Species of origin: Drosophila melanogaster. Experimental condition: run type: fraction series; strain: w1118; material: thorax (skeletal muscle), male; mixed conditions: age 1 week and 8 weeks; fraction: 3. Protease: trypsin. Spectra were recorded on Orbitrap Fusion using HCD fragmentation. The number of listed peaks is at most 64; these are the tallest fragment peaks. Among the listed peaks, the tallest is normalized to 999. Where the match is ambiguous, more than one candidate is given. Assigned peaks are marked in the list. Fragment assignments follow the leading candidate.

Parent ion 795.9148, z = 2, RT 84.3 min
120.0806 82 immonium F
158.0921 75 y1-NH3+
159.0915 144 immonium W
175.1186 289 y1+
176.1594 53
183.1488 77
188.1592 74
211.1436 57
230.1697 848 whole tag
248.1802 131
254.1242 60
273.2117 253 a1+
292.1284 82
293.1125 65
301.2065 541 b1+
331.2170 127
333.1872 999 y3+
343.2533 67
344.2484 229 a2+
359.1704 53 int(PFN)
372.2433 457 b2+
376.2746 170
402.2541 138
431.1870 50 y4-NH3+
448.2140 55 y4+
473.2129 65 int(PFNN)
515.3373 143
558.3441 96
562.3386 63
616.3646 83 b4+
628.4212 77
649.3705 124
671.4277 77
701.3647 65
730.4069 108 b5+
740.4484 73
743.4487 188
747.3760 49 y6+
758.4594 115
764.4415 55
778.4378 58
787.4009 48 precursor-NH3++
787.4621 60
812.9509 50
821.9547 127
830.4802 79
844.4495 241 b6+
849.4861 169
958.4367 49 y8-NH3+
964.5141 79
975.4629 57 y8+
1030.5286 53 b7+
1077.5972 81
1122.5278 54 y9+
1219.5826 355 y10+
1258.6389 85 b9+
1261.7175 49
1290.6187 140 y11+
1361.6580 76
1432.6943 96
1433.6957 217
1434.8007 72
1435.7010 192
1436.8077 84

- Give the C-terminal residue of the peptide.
  Residue: arginine (R).

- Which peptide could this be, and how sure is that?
  (tmt)-AAPFNNWLDGTR
Reliability: high, 99%
Lower-ranked matches: none
Probably mixed in: (tmt)-TALLDSLSGEK(tmt)/2 at m/z 796.47, with y1+ 376.2746, b2+ 402.2541, b3+ 515.3373, y3+ 562.3386, b4+ 628.4212, y4+ 649.3705, b5+ 743.4487, b6+ 830.4802, y6+ 849.4861, y7+ 964.5141, y8+ 1077.5972, y10+ 1261.7175